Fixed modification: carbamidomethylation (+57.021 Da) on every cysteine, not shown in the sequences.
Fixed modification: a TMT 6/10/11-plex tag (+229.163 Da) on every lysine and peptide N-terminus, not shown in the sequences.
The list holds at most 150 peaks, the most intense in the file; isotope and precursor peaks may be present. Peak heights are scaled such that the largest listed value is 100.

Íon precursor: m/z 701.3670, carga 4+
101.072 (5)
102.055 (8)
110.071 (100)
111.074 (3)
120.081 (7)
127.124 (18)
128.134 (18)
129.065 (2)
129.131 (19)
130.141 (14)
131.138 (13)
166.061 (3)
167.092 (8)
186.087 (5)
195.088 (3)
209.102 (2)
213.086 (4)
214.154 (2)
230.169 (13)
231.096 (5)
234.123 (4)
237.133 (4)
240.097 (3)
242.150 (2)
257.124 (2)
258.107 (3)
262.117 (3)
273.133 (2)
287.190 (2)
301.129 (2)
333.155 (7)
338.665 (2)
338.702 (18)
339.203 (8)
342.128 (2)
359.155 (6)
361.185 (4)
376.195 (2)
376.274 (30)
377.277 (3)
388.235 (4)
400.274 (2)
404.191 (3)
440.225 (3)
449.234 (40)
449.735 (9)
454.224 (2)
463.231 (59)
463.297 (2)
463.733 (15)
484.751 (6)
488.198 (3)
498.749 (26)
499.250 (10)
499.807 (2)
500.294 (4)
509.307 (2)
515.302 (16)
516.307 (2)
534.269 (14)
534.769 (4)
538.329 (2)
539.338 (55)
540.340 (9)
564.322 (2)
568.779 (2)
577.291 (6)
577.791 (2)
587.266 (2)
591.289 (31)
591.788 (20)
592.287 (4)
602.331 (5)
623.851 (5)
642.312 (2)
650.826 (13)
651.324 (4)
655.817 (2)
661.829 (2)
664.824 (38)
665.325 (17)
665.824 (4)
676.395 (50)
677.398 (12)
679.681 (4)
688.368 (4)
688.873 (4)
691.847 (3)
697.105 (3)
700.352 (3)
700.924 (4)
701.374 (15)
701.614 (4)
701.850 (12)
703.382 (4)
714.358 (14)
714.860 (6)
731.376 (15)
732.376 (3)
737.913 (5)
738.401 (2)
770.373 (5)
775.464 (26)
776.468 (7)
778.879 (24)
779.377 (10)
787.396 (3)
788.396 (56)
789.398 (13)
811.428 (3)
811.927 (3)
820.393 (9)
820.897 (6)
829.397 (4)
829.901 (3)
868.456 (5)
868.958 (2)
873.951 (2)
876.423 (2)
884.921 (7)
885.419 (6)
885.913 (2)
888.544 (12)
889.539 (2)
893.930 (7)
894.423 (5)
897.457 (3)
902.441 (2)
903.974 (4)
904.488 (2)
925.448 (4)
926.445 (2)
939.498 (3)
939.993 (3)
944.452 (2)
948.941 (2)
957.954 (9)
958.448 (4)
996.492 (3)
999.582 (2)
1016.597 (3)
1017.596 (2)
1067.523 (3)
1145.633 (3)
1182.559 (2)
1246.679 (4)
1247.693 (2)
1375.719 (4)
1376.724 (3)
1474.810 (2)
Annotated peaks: 110.07 = H immonium, 463.23 = b7^2, 788.40 = b6, 539.34 = y2, 676.40 = y3, 664.82 = b11^2, 591.29 = b10^2, 376.27 = y1, 775.46 = y4, 498.75 = b8^2, 778.88 = b13^2, 591.79 = b10^2 iso1, 129.13 = tag reporter, 338.70 = y3^2, 128.13 = tag reporter, 127.12 = tag reporter, 665.33 = b11^2 iso1, 515.30 = b3, 731.38 = b5, 463.73 = b7^2 iso1, 534.27 = b9^2, 130.14 = tag reporter, 714.36 = b12^2, 789.40 = b6 iso1, 131.14 = tag reporter, 230.17 = intact tag, 677.40 = y3 iso1, 888.54 = y5, 779.38 = b13^2 iso1, 499.25 = b8^2 iso1, 820.39 = b14-18^2, 957.95 = b16^2, 540.34 = y2 iso1, 102.06 = E immonium, 339.20 = y3^2 iso1, 167.09 = internal GH-28, 120.08 = F immonium, 776.47 = y4 iso1, 333.16 = internal ANF, 893.93 = b15^2, 884.92 = b15-18^2, 820.90 = b14-18^2 iso1, 714.86 = b12^2 iso1, 359.16 = internal TEQ, 885.42 = b15-18^2 iso1, 737.91 = y10^2, 623.85 = y8^2, 101.07 = Q immonium, 231.10 = internal ET, 186.09 = internal AN, 602.33 = b4, 770.37 = b6-18, 868.46 = y12^2, 388.24 = y4^2, 1246.68 = y8, 1375.72 = y9, 703.38 = a5, 237.13 = internal VH, 829.40 = b14^2, 925.45 = b7, 665.82 = b11^2 iso2, 903.97 = y13^2, 234.12 = internal NF-28, 500.29 = y6-17^2, 534.77 = b9^2 iso1, 592.29 = b10^2 iso2, 688.37 = y9^2, 688.87 = y9^2 iso1, 361.19 = internal NFV, 213.09 = internal ET-18, 958.45 = b16^2 iso1, 262.12 = internal NF, 811.43 = y11^2, 1016.60 = y6, 811.93 = y11^2 iso1, 258.11 = internal EQ, 732.38 = b5 iso1, 1145.63 = y7, 939.50 = y14^2, 1376.72 = y9 iso1, 111.07 = H immonium iso1, 377.28 = y1 iso1, 404.19 = internal AANF, 697.11 = parent-17^4, 488.20 = internal ETEQ, 996.49 = b8, 240.10 = internal EQ-18, 829.90 = b14^2 iso1, 1067.52 = b9, 195.09 = internal GH, 897.46 = a7, 939.99 = y14^2 iso1, 257.12 = internal AAN, 655.82 = b11-18^2, 273.13 = internal HY-28, 1247.69 = y8 iso1, 999.58 = y6-17, 209.10 = internal HA, 454.22 = b7-18^2, 885.91 = b15-18^2 iso2, 868.96 = y12^2 iso1, 400.27 = b2, 1017.60 = y6 iso1, 516.31 = b3 iso1, 564.32 = y7-18^2, 1474.81 = y10, 926.45 = b7 iso1, 214.15 = internal QI-28, 948.94 = b16-18^2, 287.19 = b1, 301.13 = internal HY, 242.15 = internal QI
Peptide candidates:
1. GIDSEGHAANFVETEQIVHYK - 0.99
Modified residues: only the fixed ones | Formula: C119[13C]8H194N30[15N]2O39 | Calculated mass: 2801.4390 Da | Matched intensity: 86% | Bond coverage: 20 of 20 | Protein's organism: Gallus gallus | Precursor neutral mass: 2801.439 Da | Order not fixed by the main ion series: none

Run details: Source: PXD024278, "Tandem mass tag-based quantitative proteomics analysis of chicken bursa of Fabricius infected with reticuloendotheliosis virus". Taxonomy: Gallus gallus. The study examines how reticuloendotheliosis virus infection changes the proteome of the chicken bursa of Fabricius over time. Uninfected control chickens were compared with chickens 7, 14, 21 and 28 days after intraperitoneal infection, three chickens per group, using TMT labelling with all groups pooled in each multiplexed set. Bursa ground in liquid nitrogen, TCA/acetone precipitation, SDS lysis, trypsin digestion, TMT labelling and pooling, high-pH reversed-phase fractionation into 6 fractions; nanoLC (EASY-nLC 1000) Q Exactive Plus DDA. Sample details: strain: specific-pathogen-free chicken; material: bursa of Fabricius; fraction: 8. Proteolytic enzyme: trypsin. Spectra were recorded on Q Exactive Plus using HCD fragmentation.